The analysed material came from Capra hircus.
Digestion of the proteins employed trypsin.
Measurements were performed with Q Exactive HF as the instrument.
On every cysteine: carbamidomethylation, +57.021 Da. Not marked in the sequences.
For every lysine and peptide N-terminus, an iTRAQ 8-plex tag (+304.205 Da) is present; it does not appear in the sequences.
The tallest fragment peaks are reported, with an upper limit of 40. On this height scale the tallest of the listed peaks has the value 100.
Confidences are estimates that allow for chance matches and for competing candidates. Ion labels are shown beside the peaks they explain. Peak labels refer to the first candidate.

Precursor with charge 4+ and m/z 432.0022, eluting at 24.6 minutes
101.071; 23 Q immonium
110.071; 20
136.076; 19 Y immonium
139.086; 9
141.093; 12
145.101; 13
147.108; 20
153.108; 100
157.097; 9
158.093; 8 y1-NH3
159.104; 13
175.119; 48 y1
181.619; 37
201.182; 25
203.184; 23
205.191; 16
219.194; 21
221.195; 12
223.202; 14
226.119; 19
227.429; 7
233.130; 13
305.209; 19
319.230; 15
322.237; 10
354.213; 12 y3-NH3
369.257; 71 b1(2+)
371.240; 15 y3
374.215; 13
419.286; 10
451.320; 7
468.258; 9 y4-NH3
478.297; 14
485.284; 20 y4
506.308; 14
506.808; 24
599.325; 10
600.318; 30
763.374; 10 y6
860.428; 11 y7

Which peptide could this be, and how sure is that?
KQPYDNPVR, probability 99%